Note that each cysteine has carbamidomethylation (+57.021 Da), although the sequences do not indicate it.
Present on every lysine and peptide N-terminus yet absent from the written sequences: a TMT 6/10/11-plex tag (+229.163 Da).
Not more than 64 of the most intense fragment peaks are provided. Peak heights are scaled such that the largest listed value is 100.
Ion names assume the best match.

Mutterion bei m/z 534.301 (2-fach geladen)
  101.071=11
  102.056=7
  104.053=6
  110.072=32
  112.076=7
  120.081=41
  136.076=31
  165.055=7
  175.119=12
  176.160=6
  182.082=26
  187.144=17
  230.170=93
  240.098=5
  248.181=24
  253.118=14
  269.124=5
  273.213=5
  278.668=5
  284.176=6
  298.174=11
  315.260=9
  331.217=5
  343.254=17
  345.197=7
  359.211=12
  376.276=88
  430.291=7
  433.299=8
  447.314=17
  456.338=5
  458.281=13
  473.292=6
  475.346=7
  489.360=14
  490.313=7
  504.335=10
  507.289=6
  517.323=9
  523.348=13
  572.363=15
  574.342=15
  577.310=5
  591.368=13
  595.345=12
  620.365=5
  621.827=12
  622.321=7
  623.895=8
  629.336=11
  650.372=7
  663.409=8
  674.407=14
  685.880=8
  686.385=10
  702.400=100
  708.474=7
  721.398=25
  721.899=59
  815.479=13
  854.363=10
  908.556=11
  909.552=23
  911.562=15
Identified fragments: y1 +Y at 182.082; y2 +A at 253.118; b1 +L at 343.254; b2 +S at 430.291; b3 +S at 517.323; b4 +G at 574.342; b5 +Q at 702.400; b6 +I at 815.479; a1 at 315.260; a5 at 674.407; imm(Q) at 101.071; imm(Y) at 136.076; whole tag at 230.170
Sequences that fit:
  LSSGQIAY	very high, 99%
Calculated mass: 1066.5862 Da | Matched intensity: 34% | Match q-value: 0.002 | Source protein: cGMP-inhibited 3',5'-cyclic phosphodiesterase 3B (Pde3b, Q63085)

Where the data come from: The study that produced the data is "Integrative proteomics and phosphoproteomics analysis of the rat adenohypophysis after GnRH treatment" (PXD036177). The sample was obtained from Rattus norvegicus. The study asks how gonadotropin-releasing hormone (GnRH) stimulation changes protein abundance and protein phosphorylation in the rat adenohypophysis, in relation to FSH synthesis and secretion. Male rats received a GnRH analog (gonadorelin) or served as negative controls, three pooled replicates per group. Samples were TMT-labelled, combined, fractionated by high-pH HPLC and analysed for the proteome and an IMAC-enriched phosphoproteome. Sample conditions: material: adenohypophysis; multiplexed conditions: negative control and GnRH (gonadorelin) treated. The digest was prepared with trypsin. Instrument = Q Exactive HF; fragmentation = HCD.